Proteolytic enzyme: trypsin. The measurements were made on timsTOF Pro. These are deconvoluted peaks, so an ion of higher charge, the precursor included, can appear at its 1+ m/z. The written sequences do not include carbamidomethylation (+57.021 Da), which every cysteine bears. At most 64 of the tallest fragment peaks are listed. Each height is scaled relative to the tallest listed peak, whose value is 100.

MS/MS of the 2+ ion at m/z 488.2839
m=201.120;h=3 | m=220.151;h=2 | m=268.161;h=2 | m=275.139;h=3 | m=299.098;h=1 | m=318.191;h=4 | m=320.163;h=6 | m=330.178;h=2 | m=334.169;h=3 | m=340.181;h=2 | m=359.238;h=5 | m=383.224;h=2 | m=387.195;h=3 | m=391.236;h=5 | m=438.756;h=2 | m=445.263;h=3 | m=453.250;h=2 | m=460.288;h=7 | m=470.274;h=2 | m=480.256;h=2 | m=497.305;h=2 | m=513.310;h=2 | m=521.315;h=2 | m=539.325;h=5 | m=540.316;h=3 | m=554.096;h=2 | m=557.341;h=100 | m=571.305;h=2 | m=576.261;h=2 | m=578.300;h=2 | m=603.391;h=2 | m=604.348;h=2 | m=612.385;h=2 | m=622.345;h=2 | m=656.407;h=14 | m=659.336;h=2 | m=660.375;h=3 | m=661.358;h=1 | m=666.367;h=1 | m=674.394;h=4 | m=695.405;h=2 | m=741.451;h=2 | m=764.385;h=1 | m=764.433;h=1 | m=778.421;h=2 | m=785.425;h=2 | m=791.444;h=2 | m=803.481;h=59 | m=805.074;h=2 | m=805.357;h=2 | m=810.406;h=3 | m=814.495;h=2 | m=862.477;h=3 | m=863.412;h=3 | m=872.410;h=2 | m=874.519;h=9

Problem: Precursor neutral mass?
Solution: With 1.00728 as the proton mass, (m/z − 1.00728) × 2 = 974.553 Da.

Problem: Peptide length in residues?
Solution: It has 9 residues.

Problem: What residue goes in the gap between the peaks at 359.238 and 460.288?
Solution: Subtraction gives 101.050, which matches the residue mass of threonine (T) (101.048).

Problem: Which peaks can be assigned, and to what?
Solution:
359.238  y3 +ALR
460.288  y4 +T
557.341  y5 +P
656.407  y6 +V
803.481  y7 +F
874.519  y8 +A
320.163  b3 +TAF
539.325  y5-H2O
540.316  y5-NH3

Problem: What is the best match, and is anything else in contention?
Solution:
* TAFVPTALR (near certain)

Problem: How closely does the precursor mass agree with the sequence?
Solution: That is an error of -1.7 ppm, since the calculated m/z is 488.2847.

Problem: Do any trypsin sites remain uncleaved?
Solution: No missed cleavages.